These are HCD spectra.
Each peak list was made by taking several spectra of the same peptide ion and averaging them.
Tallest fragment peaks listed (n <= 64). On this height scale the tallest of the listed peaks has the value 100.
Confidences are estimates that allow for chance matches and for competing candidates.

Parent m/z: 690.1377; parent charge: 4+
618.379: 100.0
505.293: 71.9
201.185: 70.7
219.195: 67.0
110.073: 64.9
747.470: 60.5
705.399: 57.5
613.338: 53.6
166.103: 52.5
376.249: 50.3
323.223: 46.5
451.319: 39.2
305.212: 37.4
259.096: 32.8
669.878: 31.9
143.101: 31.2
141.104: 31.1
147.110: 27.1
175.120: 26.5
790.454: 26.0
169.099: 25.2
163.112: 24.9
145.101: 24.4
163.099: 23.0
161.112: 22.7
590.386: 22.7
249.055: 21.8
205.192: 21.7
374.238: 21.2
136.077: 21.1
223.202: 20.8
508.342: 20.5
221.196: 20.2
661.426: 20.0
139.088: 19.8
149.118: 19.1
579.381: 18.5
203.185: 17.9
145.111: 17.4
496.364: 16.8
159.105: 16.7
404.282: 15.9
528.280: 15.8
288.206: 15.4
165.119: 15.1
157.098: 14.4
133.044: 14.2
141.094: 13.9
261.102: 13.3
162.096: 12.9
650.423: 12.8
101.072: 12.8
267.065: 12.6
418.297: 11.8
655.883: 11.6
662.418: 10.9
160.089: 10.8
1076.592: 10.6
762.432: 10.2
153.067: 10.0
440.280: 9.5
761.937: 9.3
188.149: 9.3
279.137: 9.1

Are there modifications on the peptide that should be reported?
Yes, an iTRAQ 8-plex tag on the N-terminus, carbamidomethylation on C15 and an iTRAQ 8-plex tag on K22.

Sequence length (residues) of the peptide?
The peptide is 22 residues long.

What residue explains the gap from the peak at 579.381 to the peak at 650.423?
Peak-to-peak difference 71.042; matches alanine (A), residue mass 71.037.

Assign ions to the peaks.
451.319 is y1 +K[iTRAQ8plex]; 508.342 is y2 +G; 579.381 is y3 +A; 650.423 is y4 +A; 747.470 is y5 +P; 374.238 is y5^2+; 418.297 is b1 +[iTRAQ8plex]-L; 528.280 is b7^2+; 613.338 is b9^2+ +IG; 669.878 is b10^2+ +I; 705.399 is b11^2+ +A; 761.937 is b12^2+ +L; 790.454 is b13^2+ +G; 618.379 is a3; 101.072 is immonium Q; 110.073 is immonium H; 133.044 is immonium C(cam); 305.212 is tag ion; 762.432 is b12^2+ isotope

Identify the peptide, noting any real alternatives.
#1 [iTRAQ8plex]-LNNQGHSIGIALGAC[Carbamidomethyl]TVPAAGK[iTRAQ8plex] - firm, 99%

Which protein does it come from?
PEP-dependent dihydroxyacetone kinase, dihydroxyacetone-binding subunit DhaK (dhaK, P76015), residues 180 to 201.

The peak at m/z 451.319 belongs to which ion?
You are looking at y1 at m/z 451.319, which corresponds to the last residue (K), charge 1+.

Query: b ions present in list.
b1, b7, b9, b10, b11, b12 and b13.